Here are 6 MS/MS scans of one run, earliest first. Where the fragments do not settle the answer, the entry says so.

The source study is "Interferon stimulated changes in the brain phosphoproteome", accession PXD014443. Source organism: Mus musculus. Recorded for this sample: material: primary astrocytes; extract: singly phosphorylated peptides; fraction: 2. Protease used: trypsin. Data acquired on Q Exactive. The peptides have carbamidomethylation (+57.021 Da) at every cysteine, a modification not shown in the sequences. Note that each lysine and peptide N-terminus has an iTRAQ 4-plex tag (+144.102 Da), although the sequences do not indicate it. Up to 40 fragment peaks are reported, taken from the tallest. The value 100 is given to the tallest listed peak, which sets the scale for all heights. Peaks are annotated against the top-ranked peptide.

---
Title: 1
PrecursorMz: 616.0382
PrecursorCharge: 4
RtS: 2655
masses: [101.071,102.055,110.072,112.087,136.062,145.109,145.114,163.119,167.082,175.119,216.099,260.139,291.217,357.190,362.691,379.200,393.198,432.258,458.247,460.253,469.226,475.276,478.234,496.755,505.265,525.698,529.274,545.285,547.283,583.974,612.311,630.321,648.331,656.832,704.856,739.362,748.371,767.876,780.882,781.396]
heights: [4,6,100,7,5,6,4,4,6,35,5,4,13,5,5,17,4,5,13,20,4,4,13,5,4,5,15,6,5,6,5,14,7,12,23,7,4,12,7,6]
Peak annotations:
m/z 175.119: y1+
m/z 475.276: y4+
m/z 505.265: y9++
m/z 704.856: y13++
m/z 260.139: b1+
m/z 460.253: b3+
m/z 547.283: b4+
m/z 648.331: b5+
m/z 393.198: b6++
m/z 458.247: y4-NH3+
m/z 781.396: y7-NH3+
m/z 496.755: y9-NH3++
m/z 739.362: y14-H3PO4++
m/z 529.274: b4-H2O+
m/z 630.321: b5-H2O+
m/z 478.234: b8-H3PO4++
m/z 432.258: a3+
m/z 216.099: internal SQ
m/z 101.071: Q immonium
m/z 110.072: H immonium
m/z 112.087: R-NH3 immonium
m/z 145.109: intact tag
Candidate peptides:
1. DSLSTHTS(ph)PSQSPNSVHGSRR: 0.80
2. DSLSTHT(ph)SPSQSPNSVHGSRR: 0.15
Protein: Rabenosyn-5 (Rbsn, Q80Y56) | Residues: 207-227

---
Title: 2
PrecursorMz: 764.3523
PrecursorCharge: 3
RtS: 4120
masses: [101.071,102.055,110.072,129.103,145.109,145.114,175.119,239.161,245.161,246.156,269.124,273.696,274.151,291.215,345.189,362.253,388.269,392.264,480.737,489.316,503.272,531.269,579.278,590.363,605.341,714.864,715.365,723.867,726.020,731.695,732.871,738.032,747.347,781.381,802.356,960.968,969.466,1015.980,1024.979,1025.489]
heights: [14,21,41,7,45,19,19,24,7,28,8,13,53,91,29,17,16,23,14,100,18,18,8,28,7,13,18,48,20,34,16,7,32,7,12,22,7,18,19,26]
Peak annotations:
m/z 291.215: y1+
m/z 392.264: y2+
m/z 489.316: y3+
m/z 245.161: y3++
m/z 590.363: y4+
m/z 274.151: b1+
m/z 345.189: b2+
m/z 531.269: b3+
m/z 747.347: b5+
m/z 480.737: b7++
m/z 723.867: y12-H3PO4++
m/z 781.381: y13-H3PO4++
m/z 579.278: b9-H3PO4++
m/z 802.356: b13-H3PO4++
m/z 246.156: a1+
m/z 503.272: a3+
m/z 731.695: prec-H3PO4+++
m/z 101.071: Q immonium
m/z 102.055: E immonium
m/z 145.109: intact tag
Candidate peptides:
1. EAWTDGRQS(ph)TESETPTK: 0.85
2. EAWTDGRQSTES(ph)ETPTK: 0.10
3. EAWTDGRQST(ph)ESETPTK: 0.05
Elemental formula: C87[13C]6H148N25[15N]2O38P | Protein: GRB2-associated-binding protein 1 (Gab1, Q9QYY0) | Residues: 676-692 | Residues whose order the peaks leave open: T4-D5, G6-R7, Q8-E13

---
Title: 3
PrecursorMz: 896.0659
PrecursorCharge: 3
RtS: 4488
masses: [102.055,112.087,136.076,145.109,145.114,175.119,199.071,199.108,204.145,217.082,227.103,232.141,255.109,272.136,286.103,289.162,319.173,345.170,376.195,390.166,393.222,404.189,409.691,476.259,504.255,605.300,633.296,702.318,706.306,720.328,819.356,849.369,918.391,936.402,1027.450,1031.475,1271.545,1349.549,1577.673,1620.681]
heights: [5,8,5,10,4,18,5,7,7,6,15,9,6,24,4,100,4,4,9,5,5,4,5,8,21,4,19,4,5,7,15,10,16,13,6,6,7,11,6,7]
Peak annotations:
m/z 175.119: y1+
m/z 289.162: y2+
m/z 404.189: y3+
m/z 345.170: y5++
m/z 409.691: y6++
m/z 706.306: y11++
m/z 819.356: y13++
m/z 1027.450: y17++
m/z 232.141: b1+
m/z 319.173: b2+
m/z 376.195: b3+
m/z 504.255: b4+
m/z 633.296: b5+
m/z 720.328: b6+
m/z 849.369: b7+
m/z 936.402: b8+
m/z 272.136: y2-NH3+
m/z 1620.681: y13-NH3+
m/z 702.318: b6-H2O+
m/z 918.391: b8-H2O+
m/z 1031.475: b9-H2O+
m/z 204.145: a1+
m/z 476.259: a4+
m/z 605.300: a5+
m/z 199.071: internal ES-H2O
m/z 199.108: internal PE-CO
m/z 217.082: internal ES
m/z 227.103: internal PE
m/z 390.166: internal PEY
m/z 102.055: E immonium
m/z 112.087: R-NH3 immonium
m/z 136.076: Y immonium
m/z 145.109: intact tag
Candidate peptides:
1. SSGQESESIPEYTAEEEREDNR: 0.99
Elemental formula: C105[13C]3H168N31[15N]O48 | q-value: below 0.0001 | Protein: Protein prune homolog 2 (Prune2, Q52KR3) | Residues: 2843-2864 | Residues whose order the peaks leave open: P10-E11, Y12-E16, R18-E19

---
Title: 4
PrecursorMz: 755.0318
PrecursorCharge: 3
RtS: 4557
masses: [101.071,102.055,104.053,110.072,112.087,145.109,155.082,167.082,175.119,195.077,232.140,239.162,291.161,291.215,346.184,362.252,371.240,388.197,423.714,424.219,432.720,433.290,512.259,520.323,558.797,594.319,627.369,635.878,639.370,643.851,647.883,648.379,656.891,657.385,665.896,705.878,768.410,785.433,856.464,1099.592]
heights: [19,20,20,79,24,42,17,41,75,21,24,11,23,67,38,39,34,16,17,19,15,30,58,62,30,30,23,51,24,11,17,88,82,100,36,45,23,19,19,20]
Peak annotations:
m/z 291.215: y1+
m/z 362.252: y2+
m/z 433.290: y3+
m/z 520.323: y4+
m/z 657.385: y5+
m/z 785.433: y6+
m/z 1099.592: y10+
m/z 232.140: b1+
m/z 346.184: b2+
m/z 639.370: y5-H2O+
m/z 768.410: y6-NH3+
m/z 512.259: b4-H3PO4+
m/z 424.219: internal PPSAA
m/z 101.071: Q immonium
m/z 104.053: M immonium
m/z 110.072: H immonium
m/z 145.109: intact tag
Candidate peptides:
1. SNPS(ph)PPSAAMGSAVQHSAAK: 0.95
2. SNPSPPS(ph)AAMGSAVQHSAAK: 0.05
Elemental formula: C86[13C]6H152N27[15N]2O33PS | Protein: Nuclear pore complex protein Nup214 (Nup214, Q80U93) | Residues: 1136-1155 | Residues whose order the peaks leave open: P3-M10, G11-V14

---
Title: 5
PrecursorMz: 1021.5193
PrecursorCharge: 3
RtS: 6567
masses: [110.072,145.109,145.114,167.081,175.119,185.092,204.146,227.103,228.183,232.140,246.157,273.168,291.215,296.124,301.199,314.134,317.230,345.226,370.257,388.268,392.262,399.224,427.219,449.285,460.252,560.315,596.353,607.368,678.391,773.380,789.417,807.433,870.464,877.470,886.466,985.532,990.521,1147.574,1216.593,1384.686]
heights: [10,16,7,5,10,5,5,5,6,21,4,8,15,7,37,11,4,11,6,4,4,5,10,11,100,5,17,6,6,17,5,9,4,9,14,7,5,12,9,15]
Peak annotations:
m/z 291.215: y1+
m/z 392.262: y2+
m/z 449.285: y3+
m/z 678.391: y5+
m/z 807.433: y6+
m/z 1147.574: y10+
m/z 232.140: b1+
m/z 345.226: b2+
m/z 460.252: b3+
m/z 773.380: b6+
m/z 886.466: b7+
m/z 985.532: b8+
m/z 560.315: y4-NH3+
m/z 789.417: y6-H2O+
m/z 1216.593: y11-H3PO4+
m/z 1384.686: y13-H3PO4+
m/z 877.470: y15-H3PO4++
m/z 990.521: y17-H3PO4++
m/z 204.146: a1+
m/z 317.230: a2+
m/z 167.081: internal PS-H2O
m/z 185.092: internal PS
m/z 227.103: internal PE
m/z 296.124: internal PSE-H2O
m/z 314.134: internal PSE
m/z 370.257: internal PK
m/z 427.219: internal PSEI
m/z 596.353: internal PEPK
m/z 145.109: intact tag
Candidate peptides:
1. SIDPSEIVPEPKPAS(ph)PGADETQGTK: 0.99
Elemental formula: C121[13C]9H213N31[15N]3O48P | Protein: Low-density lipoprotein receptor-related protein 2 (Lrp2, A2ARV4) | Residues: 4563-4587 | Residues whose order the peaks leave open: P4-E6, P9-S15, P16-D19, T21-Q22

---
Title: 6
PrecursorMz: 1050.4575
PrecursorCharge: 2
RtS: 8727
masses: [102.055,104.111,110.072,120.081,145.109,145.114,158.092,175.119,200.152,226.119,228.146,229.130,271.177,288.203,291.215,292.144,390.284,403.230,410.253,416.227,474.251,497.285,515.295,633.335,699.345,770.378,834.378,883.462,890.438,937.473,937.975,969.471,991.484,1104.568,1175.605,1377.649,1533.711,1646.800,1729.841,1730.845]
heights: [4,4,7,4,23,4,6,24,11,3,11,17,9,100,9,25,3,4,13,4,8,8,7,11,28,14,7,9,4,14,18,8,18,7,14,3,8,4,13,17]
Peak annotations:
m/z 175.119: y1+
m/z 288.203: y2+
m/z 403.230: y3+
m/z 292.144: b1+
m/z 158.092: y1-NH3+
m/z 271.177: y2-NH3+
m/z 633.335: y5-CH4SO+
m/z 890.438: y7-CH4SO+
m/z 991.484: y8-CH4SO+
m/z 1104.568: y9-CH4SO+
m/z 1175.605: y10-CH4SO+
m/z 474.251: b3-H3PO4+
m/z 834.378: b7-H3PO4+
m/z 102.055: E immonium
m/z 120.081: F immonium
m/z 145.109: intact tag
Candidate peptides:
1. M(ox)IS(ph)SSDAITQEFM(ox)DLR: 0.70
2. M(ox)ISSS(ph)DAITQEFM(ox)DLR: 0.10
3. M(ox)ISS(ph)SDAITQEFM(ox)DLR: 0.10
Protein: Microtubule-actin cross-linking factor 1, isoforms 1/2/3/4 (Macf1, Q9QXZ0) | Residues: 1374-1389